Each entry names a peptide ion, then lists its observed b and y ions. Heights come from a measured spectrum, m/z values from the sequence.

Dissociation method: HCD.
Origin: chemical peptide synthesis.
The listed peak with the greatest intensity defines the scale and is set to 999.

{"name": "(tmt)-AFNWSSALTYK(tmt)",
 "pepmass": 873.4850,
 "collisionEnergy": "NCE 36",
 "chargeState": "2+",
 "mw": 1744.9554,
 "peaks": {"301.21": [799, "b1"], "376.28": [719, "y1"], "448.28": [549, "b2"], "539.34": [649, "y2"], "562.32": [999, "b3"], "640.39": [899, "y3"], "748.40": [549, "b4"], "753.47": [549, "y4"], "824.51": [420, "y5"], "835.43": [450, "b5"], "911.54": [549, "y6"], "922.46": [490, "b6"], "993.50": [759, "b7"], "998.57": [919, "y7"], "1106.58": [679, "b8"], "1184.65": [430, "y8"], "1207.63": [390, "b9"], "1298.69": [390, "y9"], "1370.69": [140, "b10"], "1445.76": [350, "y10"]}}

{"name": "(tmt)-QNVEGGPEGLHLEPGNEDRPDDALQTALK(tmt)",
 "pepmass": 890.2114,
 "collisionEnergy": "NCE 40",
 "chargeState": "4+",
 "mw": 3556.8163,
 "peaks": {"358.23": [190, "b1"], "376.28": [500, "y1"], "472.27": [270, "b2"], "489.36": [290, "y2"], "560.40": [220, "y3"], "571.34": [340, "b3"], "661.44": [240, "y4"], "674.35": [410, "b11++"], "700.38": [490, "b4"], "728.92": [310, "y11++"], "730.89": [110, "b12++"], "757.40": [290, "b5"], "783.41": [30, "y19+++"], "786.43": [160, "y12++"], "789.50": [120, "y5"], "795.41": [170, "b13++"], "814.43": [859, "b6"], "824.06": [10, "b21+++"], "850.95": [20, "y13++"], "862.41": [20, "b22+++"], "872.45": [10, "b15++"], "902.59": [60, "y6"], "907.98": [30, "y14++"], "915.47": [10, "y23+++"], "929.47": [10, "b16++"], "936.49": [90, "y15++"], "966.47": [10, "b25+++"], "973.62": [370, "y7"], "985.01": [999, "y16++"], "1040.52": [440, "b8"], "1049.53": [240, "y17++"], "1088.65": [200, "y8"], "1097.54": [879, "b9"], "1106.08": [270, "y18++"], "1174.61": [90, "y19++"], "1203.68": [10, "y9"], "1210.63": [799, "b10"], "1293.11": [20, "b22++"], "1300.73": [150, "y10"], "1347.69": [30, "b11"], "1456.83": [20, "y11"], "1589.81": [20, "b13"]}}

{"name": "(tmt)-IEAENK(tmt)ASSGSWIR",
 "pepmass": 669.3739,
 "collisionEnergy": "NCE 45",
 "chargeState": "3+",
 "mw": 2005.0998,
 "peaks": {"175.12": [999, "y1"], "288.20": [120, "y2"], "343.25": [390, "b1"], "472.30": [529, "b2"], "474.28": [80, "y3"], "543.33": [230, "b3"], "561.31": [60, "y4"], "572.34": [170, "b6++"], "607.86": [80, "b7++"], "610.85": [30, "y9++"], "618.34": [130, "y5"], "651.38": [70, "b8++"], "667.87": [30, "y10++"], "672.38": [290, "b4"], "694.89": [70, "b9++"], "705.37": [130, "y6"], "723.40": [150, "b10++"], "732.39": [50, "y11++"], "766.92": [130, "b11++"], "767.91": [60, "y12++"], "786.42": [170, "b5"], "792.40": [190, "y7"], "832.43": [50, "y13++"], "863.44": [230, "y8"], "1220.69": [40, "y9"], "1534.82": [40, "y12"]}}

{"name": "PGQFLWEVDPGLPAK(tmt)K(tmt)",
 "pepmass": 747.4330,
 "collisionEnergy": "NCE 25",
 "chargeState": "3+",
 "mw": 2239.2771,
 "peaks": {"155.08": [10, "b2"], "283.14": [180, "b3"], "376.28": [70, "y1"], "430.21": [140, "b4"], "451.32": [170, "y4++"], "507.86": [10, "y5++"], "536.37": [10, "y6++"], "543.29": [210, "b5"], "584.89": [999, "y7++"], "642.41": [250, "y8++"], "691.94": [230, "y9++"], "729.37": [130, "b6"], "756.46": [430, "y10++"], "849.50": [709, "y11++"], "858.41": [80, "b7"], "901.62": [60, "y4"], "906.05": [220, "y12++"], "957.48": [70, "b8"], "979.58": [120, "y13++"], "1043.61": [30, "y14++"], "1072.12": [30, "y15++"], "1072.51": [170, "b9"], "1168.78": [20, "y7"]}}

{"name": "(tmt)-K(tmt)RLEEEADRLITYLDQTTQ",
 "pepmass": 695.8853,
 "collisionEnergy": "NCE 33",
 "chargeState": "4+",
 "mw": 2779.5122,
 "peaks": {"147.08": [541, "y1"], "248.12": [277, "y2"], "557.85": [36, "b5++"], "604.70": [36, "b11+++"], "638.38": [48, "b12+++"], "692.73": [132, "b13+++"], "715.41": [60, "b8++"], "730.43": [301, "b14+++"], "768.77": [999, "b15+++"], "811.46": [638, "b16+++"], "845.14": [337, "b17+++"], "878.82": [108, "b18+++"], "1152.65": [60, "b15++"]}}

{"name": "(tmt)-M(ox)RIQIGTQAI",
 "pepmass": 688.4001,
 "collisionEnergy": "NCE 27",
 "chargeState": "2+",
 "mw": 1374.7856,
 "peaks": {"132.10": [70, "y1"], "203.14": [80, "y2"], "331.20": [60, "y3"], "377.21": [40, "b1"], "432.25": [20, "y4"], "444.27": [110, "b5++"], "472.78": [20, "b6++"], "489.27": [30, "y5"], "523.30": [70, "b7++"], "533.31": [40, "b2"], "587.33": [719, "b8++"], "602.35": [70, "y6"], "622.85": [999, "b9++"], "646.39": [40, "b3"], "730.41": [20, "y7"], "774.45": [50, "b4"], "887.53": [40, "b5"], "944.55": [20, "b6"], "999.59": [20, "y9"], "1045.60": [30, "b7"], "1173.66": [20, "b8"]}}

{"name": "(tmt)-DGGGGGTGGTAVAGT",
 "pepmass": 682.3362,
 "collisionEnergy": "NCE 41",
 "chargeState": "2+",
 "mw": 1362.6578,
 "peaks": {"120.07": [171, "y1"], "177.09": [128, "y2"], "248.12": [29, "y3"], "345.20": [414, "b1"], "347.19": [14, "y4"], "402.22": [86, "b2"], "459.24": [171, "b3"], "516.26": [328, "b4"], "573.28": [457, "b5"], "630.30": [871, "b6"], "731.35": [999, "b7"], "788.37": [414, "b8"], "845.40": [628, "b9"], "946.44": [542, "b10"], "1017.48": [557, "b11"], "1116.55": [57, "b12"], "1187.59": [14, "b13"]}}

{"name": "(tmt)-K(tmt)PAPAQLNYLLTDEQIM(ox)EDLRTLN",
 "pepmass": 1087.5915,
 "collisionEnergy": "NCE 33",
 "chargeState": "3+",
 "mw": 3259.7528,
 "peaks": {"133.06": [10, "y1"], "294.22": [30, "b1++"], "378.26": [50, "b3++"], "462.31": [90, "b5++"], "503.29": [50, "y4"], "526.34": [360, "b6++"], "582.88": [310, "b7++"], "587.43": [240, "b1"], "616.38": [170, "y5"], "639.90": [999, "b8++"], "721.43": [929, "b9++"], "731.40": [50, "y6"], "755.52": [100, "b3"], "777.97": [579, "b10++"], "834.52": [200, "b11++"], "860.45": [40, "y7"], "885.04": [50, "b12++"], "923.61": [30, "b5"], "942.55": [80, "b13++"], "1007.07": [50, "b14++"], "1007.48": [70, "y8"], "1051.67": [60, "b6"], "1071.10": [50, "b15++"], "1120.57": [40, "y9"], "1127.65": [20, "b16++"], "1164.75": [40, "b7"], "1248.63": [20, "y10"], "1278.79": [50, "b8"], "1377.67": [30, "y11"], "1441.86": [20, "b9"], "1492.69": [30, "y12"], "1554.94": [20, "b10"], "1593.74": [40, "y13"], "1706.83": [20, "y14"]}}

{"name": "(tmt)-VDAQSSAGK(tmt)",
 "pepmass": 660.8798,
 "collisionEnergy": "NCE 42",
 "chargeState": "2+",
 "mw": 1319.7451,
 "peaks": {"329.24": [330, "b1"], "376.28": [370, "y1"], "433.30": [350, "y2"], "444.27": [999, "b2"], "504.33": [210, "y3"], "515.30": [210, "b3"], "591.37": [210, "y4"], "643.36": [330, "b4"], "678.40": [350, "y5"], "730.39": [210, "b5"], "817.43": [110, "b6"], "877.49": [240, "y7"], "888.46": [130, "b7"], "945.48": [120, "b8"], "992.52": [220, "y8"]}}

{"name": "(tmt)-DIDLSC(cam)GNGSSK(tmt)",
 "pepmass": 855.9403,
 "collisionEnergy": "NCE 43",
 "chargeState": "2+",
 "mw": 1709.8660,
 "peaks": {"345.20": [759, "b1"], "376.28": [180, "y1"], "458.28": [140, "b2"], "463.31": [140, "y2"], "550.34": [60, "y3"], "573.31": [999, "b3"], "607.36": [120, "y4"], "686.39": [130, "b4"], "721.40": [40, "y5"], "773.42": [100, "b5"], "778.43": [90, "y6"], "938.46": [50, "y7"], "990.48": [40, "b7"], "1025.49": [70, "y8"], "1138.57": [50, "y9"]}}

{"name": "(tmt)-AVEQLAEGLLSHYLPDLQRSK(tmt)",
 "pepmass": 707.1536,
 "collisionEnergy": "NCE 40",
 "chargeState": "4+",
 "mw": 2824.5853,
 "peaks": {"301.21": [150, "b1"], "376.28": [380, "y1"], "400.28": [220, "b2"], "430.78": [480, "y5++"], "463.31": [120, "y2"], "495.95": [90, "y10+++"], "529.32": [470, "b3"], "536.82": [480, "y7++"], "593.36": [300, "y8++"], "657.38": [999, "b4"], "674.89": [569, "y9++"], "743.42": [300, "y10++"], "770.46": [539, "b5"], "786.94": [400, "y11++"], "841.50": [290, "b6"], "843.48": [250, "y12++"], "860.55": [210, "y5"], "970.54": [240, "b7"], "1027.56": [509, "b8"], "1028.57": [180, "y16++"], "1072.63": [430, "y7"], "1140.65": [160, "b9"], "1185.72": [180, "y8"], "1348.78": [100, "y9"]}}

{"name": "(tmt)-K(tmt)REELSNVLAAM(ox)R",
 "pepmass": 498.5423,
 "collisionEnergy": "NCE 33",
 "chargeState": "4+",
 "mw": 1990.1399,
 "peaks": {"175.12": [120, "y1"], "232.62": [10, "y4++"], "289.16": [20, "y5++"], "294.22": [30, "b1++"], "322.15": [20, "y2"], "334.54": [30, "b4+++"], "393.19": [100, "y3"], "439.26": [400, "b7+++"], "464.23": [390, "y4"], "472.29": [220, "b8+++"], "501.31": [30, "b4++"], "509.98": [40, "b9+++"], "533.66": [20, "b10+++"], "557.85": [10, "b5++"], "577.31": [170, "y5"], "601.37": [90, "b6++"], "658.39": [999, "b7++"], "676.38": [20, "y6"], "707.92": [310, "b8++"], "764.47": [40, "b9++"]}}

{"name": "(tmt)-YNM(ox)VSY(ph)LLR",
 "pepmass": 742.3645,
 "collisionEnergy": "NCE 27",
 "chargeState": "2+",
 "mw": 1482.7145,
 "peaks": {"175.12": [999, "y1"], "288.20": [140, "y2"], "393.23": [400, "b1"], "401.29": [60, "y3"], "507.28": [170, "b2"], "644.32": [90, "y4"], "654.31": [90, "b3"], "731.35": [90, "y5"], "753.38": [260, "b4"], "830.42": [100, "y6"], "840.41": [60, "b5"], "977.45": [60, "y7"], "1083.44": [80, "b6"], "1091.50": [170, "y8"], "1196.53": [100, "b7"], "1309.61": [240, "b8"]}}